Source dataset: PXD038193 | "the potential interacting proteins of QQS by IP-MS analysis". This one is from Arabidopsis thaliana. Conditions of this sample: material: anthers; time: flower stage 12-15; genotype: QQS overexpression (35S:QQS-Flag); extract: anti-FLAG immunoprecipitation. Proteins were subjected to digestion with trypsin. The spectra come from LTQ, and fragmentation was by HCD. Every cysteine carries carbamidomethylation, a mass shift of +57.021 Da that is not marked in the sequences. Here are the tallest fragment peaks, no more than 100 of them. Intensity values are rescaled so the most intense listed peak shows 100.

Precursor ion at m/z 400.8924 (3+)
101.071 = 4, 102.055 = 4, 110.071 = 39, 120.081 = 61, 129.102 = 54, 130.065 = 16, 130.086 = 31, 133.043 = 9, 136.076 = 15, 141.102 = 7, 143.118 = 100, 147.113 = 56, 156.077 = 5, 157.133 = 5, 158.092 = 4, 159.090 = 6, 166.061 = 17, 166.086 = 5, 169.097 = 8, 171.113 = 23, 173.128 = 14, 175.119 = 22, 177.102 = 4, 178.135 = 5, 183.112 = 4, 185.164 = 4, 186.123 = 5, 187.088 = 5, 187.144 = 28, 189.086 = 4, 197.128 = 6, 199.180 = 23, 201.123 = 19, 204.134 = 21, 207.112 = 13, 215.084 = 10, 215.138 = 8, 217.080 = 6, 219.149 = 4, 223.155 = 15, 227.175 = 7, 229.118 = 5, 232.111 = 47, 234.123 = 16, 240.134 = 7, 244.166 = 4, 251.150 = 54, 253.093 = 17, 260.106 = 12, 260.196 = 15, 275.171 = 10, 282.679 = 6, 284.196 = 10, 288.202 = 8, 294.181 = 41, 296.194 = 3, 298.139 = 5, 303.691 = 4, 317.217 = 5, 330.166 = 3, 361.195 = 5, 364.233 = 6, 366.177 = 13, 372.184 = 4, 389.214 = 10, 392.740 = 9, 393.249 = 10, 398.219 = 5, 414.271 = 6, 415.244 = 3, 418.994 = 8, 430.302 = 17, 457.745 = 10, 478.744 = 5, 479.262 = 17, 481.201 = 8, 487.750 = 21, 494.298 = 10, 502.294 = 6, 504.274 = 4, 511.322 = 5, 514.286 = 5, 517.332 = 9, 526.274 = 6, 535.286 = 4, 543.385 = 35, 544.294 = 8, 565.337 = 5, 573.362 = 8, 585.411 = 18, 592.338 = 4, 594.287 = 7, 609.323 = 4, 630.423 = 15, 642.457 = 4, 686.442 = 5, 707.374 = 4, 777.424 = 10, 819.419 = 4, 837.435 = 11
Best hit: ILHDLDTVFK
Chance of being right: 99%
Calculated mass: 1199.6550 Da | Intensity explained: 35% | Bonds covered: 9 of 9 | Precursor neutral mass: 1199.655 Da
Ions assigned:
* 147.113 = y1
* 294.181 = y2
* 393.249 = y3
* 197.128 = y3²⁺
* 494.298 = y4
* 609.323 = y5
* 837.435 = y7
* 487.750 = y8²⁺
* 544.294 = y9²⁺
* 227.175 = b2
* 364.233 = b3
* 479.262 = b4
* 240.134 = b4²⁺
* 707.374 = b6
* 129.102 = y1-H2O
* 130.086 = y1-NH3
* 819.419 = y7-H2O
* 478.744 = y8-H2O²⁺
* 535.286 = y9-H2O²⁺
* 199.180 = a2
* 330.166 = int. LDT
* 366.177 = int. LHD
* 481.201 = int. HDLD
* 110.071 = imm. H
* 120.081 = imm. F